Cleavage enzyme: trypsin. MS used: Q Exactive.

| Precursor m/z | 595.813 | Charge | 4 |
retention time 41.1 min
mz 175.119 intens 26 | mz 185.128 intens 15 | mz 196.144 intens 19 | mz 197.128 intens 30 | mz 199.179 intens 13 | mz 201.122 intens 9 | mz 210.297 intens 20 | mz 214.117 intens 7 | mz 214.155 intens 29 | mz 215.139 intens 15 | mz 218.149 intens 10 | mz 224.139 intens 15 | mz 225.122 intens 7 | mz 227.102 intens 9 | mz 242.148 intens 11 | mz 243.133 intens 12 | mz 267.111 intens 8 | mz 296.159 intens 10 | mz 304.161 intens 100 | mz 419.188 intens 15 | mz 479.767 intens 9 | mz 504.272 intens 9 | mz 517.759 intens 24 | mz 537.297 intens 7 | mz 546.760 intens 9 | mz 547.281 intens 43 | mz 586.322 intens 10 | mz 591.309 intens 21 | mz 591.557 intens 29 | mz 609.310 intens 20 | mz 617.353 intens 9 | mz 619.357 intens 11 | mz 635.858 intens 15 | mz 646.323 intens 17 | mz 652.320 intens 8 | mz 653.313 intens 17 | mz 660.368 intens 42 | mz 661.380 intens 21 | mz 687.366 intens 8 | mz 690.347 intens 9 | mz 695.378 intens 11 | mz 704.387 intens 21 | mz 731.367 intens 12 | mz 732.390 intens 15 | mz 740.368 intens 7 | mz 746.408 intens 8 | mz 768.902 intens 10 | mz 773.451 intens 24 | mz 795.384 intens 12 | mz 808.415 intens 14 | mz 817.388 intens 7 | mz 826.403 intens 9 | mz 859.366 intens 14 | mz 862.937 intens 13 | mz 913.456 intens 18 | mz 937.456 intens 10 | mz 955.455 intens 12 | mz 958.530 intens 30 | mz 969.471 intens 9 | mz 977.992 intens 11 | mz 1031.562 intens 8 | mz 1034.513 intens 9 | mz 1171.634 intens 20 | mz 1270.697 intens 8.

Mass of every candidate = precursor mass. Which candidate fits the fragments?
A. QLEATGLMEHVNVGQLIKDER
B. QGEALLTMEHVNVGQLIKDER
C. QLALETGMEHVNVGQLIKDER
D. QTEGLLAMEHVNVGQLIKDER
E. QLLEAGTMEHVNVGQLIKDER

Result: C, QLALETGMEHVNVGQLIKDER. Totals of matched b and y ions: 16 for A, 16 for B, 22 for C, 15 for D and 18 for E.

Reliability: near certain
Marked peaks: 175.12: y1 | 304.16: y2 | 419.19: y3 | 547.28: y4 | 660.37: y5 | 773.45: y6 | 958.53: y8 | 479.77: y8^2+ | 1171.63: y10 | 586.32: y10^2+ | 1270.70: y11 | 635.86: y11^2+ | 704.39: y12^2+ | 768.90: y13^2+ | 862.94: y15^2+ | 913.46: y16^2+ | 609.31: y16^3+ | 977.99: y17^2+ | 652.32: y17^3+ | 1034.51: y18^2+ | 242.15: b2 | 740.37: b14^2+ | 969.47: y17-NH3^2+ | 224.14: b2-H2O | 225.12: b2-NH3 | 296.16: b3-NH3 | 537.30: b5-H2O | 695.38: b7-H2O | 826.40: b8-H2O | 955.46: b9-H2O | 546.76: b10-H2O^2+ | 653.31: b12-H2O^2+ | 731.37: b14-H2O^2+ | 795.38: b15-H2O^2+ | 214.16: a2 | 591.31: parent-H2O^4+ | 591.56: parent-NH3^4+ | 185.13: LA internal | 214.12: VN internal | 215.14: LE-CO internal | 243.13: LE internal